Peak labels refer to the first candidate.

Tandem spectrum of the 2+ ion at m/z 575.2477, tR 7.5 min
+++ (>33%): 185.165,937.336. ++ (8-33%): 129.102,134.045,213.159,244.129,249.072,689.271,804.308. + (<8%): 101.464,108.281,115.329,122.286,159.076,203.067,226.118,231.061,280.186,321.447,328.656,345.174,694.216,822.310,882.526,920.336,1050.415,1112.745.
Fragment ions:
134.045: y1+
249.072: y2+
694.216: y7+
822.310: y8+
937.336: y9+
1050.415: y10+
213.159: b2+
231.061: y2-H2O+
185.165: a2+
159.076: int(TG)
244.129: int(DK)
345.174: int(DKT)
Peptide candidates: {"VIDKTGGDDDD": 0.99}
Modified residues: none; Formula: C45H72N12O23; Precursor mass error: -2.2 ppm; Cleavages seen: 6 of 10; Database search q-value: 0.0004; Order taken from the database: T5-D9

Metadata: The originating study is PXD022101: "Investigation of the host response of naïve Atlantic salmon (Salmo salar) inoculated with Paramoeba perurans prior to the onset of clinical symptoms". Sample: Salmo salar. Conditions of this sample: material: blood serum. Protease used: trypsin. The peptide ions were fragmented by HCD; the mass spectrometer was Q Exactive.